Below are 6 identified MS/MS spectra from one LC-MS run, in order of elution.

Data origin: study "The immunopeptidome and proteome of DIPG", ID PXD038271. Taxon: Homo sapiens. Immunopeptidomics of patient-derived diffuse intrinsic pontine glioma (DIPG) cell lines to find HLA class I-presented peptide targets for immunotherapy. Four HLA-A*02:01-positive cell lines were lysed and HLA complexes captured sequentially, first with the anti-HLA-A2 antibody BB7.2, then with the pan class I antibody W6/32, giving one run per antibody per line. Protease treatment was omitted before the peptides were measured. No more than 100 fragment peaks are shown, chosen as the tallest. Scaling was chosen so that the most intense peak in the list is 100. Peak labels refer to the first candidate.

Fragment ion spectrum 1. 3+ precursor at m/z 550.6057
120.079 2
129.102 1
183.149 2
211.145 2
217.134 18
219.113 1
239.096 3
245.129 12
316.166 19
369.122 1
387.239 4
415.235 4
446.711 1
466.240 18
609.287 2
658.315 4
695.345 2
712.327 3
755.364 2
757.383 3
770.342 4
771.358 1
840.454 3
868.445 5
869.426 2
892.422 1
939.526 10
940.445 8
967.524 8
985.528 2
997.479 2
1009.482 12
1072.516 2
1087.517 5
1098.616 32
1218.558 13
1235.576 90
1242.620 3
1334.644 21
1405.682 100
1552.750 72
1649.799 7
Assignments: 466.240: y4, 1009.482: y9, 1235.576: y11 +PE, 1334.644: y12 +V, 1405.682: y13 +A, 1552.750: y14 +F, 245.129: b2 +PF, 316.166: b3 +A, 415.235: b4 +V, 1218.558: y11-17, 609.287: y11-18^2, 217.134: a2, 387.239: a4, 1649.799: prec, 219.113: internal FA, 120.079: Imm-F
Suggested sequence: PFAVPEGRSQDARGY
Conf.: fairly high, 90%
Bonds covered: 6 of 14

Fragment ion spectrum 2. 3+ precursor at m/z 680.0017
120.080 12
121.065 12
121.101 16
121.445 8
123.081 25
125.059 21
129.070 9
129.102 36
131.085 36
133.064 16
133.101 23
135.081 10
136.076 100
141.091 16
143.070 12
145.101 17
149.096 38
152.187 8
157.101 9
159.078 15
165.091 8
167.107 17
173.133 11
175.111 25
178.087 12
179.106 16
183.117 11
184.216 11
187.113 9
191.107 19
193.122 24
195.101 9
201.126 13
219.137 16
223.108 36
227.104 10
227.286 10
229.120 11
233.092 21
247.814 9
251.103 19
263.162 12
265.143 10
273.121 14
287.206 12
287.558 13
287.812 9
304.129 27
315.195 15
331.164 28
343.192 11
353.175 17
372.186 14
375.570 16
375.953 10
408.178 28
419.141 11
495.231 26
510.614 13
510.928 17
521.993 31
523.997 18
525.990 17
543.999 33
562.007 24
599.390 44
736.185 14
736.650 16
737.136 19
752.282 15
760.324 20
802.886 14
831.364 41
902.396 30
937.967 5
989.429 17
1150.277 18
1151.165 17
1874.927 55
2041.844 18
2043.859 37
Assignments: 408.178: y3 +PEY, 273.121: y4^2 +H, 760.324: y6 +SQ, 831.364: y7 +A, 902.396: y8 +A, 989.429: y9 +S, 1874.927: y18, 937.967: y18^2, 251.103: b2 +YS, 233.092: b2-18, 304.129: b3-18, 223.108: a2, 136.076: Imm-Y
Suggested sequence: YSALAKTLNSSAASQHPEY
Conf.: fairly high, 90%
Bonds covered: 8 of 18

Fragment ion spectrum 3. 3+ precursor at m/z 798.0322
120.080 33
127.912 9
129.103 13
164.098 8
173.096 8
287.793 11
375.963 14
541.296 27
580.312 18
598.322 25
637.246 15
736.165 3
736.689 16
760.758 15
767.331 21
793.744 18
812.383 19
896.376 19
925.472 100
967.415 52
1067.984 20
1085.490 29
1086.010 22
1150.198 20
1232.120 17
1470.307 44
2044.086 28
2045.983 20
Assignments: 767.331: y7, 896.376: y8 +E, 967.415: y9 +A, 1067.984: y20^2, 812.383: b7, 925.472: b8 +L, 1085.490: b20^2, 120.080: Imm-F
Suggested sequence: (ac)-TNPSDRVLPANSMAESREGDFG
Conf.: fairly high, 90%
Bonds covered: 7 of 21

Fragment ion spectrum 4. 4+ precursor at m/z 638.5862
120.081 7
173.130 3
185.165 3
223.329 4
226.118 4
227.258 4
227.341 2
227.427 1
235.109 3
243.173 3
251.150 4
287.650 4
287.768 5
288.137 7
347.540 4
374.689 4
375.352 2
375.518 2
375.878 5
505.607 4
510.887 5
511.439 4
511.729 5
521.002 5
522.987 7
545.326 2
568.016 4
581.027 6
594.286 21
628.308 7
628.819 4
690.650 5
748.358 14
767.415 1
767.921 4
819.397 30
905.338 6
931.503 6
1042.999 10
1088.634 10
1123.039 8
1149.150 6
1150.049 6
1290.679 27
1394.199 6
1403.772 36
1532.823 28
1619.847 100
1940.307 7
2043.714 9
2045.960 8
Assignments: 1088.634: y9, 1290.679: y11 +SD, 1403.772: y12 +L, 1532.823: y13 +E, 1619.847: y14 +S, 251.150: b2 +HL, 594.286: b5 +DDL, 748.358: b7 +PG, 374.689: b7^2, 819.397: b8 +A, 226.118: internal PGA
Suggested sequence: HLDDLPGALSELSDLHAHKLRVD
Conf.: fairly high, 90%
Bonds covered: 9 of 22

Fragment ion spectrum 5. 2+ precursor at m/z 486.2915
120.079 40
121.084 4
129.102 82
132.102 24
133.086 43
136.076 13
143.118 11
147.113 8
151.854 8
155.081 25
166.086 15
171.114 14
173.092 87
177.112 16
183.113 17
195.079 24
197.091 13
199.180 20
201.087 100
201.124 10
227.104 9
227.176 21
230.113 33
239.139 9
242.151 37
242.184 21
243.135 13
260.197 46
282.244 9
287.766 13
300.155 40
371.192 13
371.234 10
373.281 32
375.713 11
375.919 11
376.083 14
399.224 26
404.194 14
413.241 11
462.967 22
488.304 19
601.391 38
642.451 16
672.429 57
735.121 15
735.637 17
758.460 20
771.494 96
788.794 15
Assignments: 132.102: y1 +I, 260.197: y2 +K, 373.281: y3 +L, 488.304: y4 +D, 601.391: y5 +L, 672.429: y6 +A, 771.494: y7 +V, 201.087: b2 +AE, 300.155: b3 +V, 371.192: b4 +A, 242.184: y2-18, 173.092: a2, 143.118: internal VA-28, 171.114: internal VA, 399.224: internal VALD, 413.241: internal EVAL
Suggested sequence: AEVALDLKI
Conf.: high, 99%
Bonds covered: 7 of 8

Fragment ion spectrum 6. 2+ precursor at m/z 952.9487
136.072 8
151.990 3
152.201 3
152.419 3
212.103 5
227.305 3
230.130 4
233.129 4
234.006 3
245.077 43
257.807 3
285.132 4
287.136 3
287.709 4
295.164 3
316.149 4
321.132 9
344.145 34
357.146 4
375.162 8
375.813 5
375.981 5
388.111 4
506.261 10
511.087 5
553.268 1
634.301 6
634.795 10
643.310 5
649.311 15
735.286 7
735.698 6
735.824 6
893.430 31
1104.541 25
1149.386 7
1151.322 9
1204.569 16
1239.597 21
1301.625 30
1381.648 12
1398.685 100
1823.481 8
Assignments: 295.164: y2 +YI, 506.261: y4 +PN, 1204.569: y10, 1301.625: y11 +P, 1398.685: y12 +P, 245.077: b2 +DE, 344.145: b3 +V, 316.149: a3, 212.103: internal PN, 375.162: internal PNY, 649.311: internal PPGPYH
Suggested sequence: DEVYPPGPYHPFPNYI
Conf.: fairly high, 90%
Bonds covered: 7 of 15